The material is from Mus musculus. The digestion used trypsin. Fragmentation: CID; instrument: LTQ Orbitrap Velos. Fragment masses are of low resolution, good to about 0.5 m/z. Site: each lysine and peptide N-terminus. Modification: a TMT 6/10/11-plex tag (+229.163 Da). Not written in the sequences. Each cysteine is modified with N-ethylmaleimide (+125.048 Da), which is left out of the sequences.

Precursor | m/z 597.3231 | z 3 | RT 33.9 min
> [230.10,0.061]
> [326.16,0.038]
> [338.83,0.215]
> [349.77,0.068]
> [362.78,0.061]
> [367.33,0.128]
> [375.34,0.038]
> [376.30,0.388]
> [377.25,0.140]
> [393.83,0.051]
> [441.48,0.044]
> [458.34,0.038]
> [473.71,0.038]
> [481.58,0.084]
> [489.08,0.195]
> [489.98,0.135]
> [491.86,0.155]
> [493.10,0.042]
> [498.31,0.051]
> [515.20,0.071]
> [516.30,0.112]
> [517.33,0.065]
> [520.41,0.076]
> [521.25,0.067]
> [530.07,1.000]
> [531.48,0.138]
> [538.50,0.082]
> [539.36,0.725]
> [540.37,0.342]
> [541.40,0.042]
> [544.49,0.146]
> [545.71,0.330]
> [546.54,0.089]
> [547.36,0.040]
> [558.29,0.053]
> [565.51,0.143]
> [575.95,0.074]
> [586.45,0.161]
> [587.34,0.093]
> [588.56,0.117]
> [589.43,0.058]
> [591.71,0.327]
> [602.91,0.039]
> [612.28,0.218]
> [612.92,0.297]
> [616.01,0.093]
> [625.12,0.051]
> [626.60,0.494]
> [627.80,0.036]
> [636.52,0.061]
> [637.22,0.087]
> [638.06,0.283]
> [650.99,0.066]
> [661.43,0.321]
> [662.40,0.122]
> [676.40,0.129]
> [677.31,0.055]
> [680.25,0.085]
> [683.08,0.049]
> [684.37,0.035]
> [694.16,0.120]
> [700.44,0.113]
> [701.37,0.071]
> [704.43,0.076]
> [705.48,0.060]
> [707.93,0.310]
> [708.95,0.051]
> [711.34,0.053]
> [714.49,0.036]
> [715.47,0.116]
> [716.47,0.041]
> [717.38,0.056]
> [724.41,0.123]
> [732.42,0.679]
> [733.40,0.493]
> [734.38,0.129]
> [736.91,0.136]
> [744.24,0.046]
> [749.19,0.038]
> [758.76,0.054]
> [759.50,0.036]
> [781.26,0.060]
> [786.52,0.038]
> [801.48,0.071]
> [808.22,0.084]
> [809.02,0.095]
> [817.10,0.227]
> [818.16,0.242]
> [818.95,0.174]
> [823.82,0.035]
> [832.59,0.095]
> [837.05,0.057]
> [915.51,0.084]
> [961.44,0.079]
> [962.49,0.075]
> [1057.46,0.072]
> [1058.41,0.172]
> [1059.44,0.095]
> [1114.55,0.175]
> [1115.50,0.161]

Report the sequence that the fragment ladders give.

The neutral mass of the precursor (m/z 597.3231, 3+) is 1788.947 Da.

Take water plus a proton (19.018) as the start and read the y series from the C-terminus:
y1 376.30: +357.28 = K(+229.16)
y2 539.36: +163.06 = Y
y3 676.40: +137.04 = H
y4 733.40: +57.00 = G
y5 961.44: +228.04 = C(+125.05)
y6 1058.41: +96.97 = P
Subtracting the last y ion from MH+: 731.54 = residues left unassigned

b ladder as read from the N-terminus, with a proton (1.007) as the base:
b 661.43: +660.42 = residues left unassigned
b 732.42: +70.99 = A
b 1057.46: +325.04 = maybe C(+125.05) + P; order not shown
b 1114.55: +57.09 = G
The last b ion falls 657.39 short of MH+ minus water, which corresponds to residues left unassigned

Combined: [660.42 Da]APCGHYK. These steps give only the mass of each gap.

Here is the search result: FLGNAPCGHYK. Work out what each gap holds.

[TMT6plex]-FLGN accounts for the 660.42 gap (calc. 660.380).
Calculated mass 1788.939 Da; observed 1788.947 Da.

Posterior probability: 0.99
Fragment annotation:
376.30	y1 +K
539.36	y2 +Y
676.40	y3 +H
338.83	y3++
733.40	y4 +G
961.44	y5 +C
481.58	y5++
1058.41	y6 +P
530.07	y6++
565.51	y7++ +A
650.99	y9++ +GN
661.43	b4
732.42	b5 +A
1057.46	b7 +PC
1114.55	b8 +G
626.60	b9++ +H
591.71	parent-H2O+++
540.37	y2 iso1
662.40	b4 iso1
677.31	y3 iso1
734.38	y4 iso1
1059.44	y6 iso1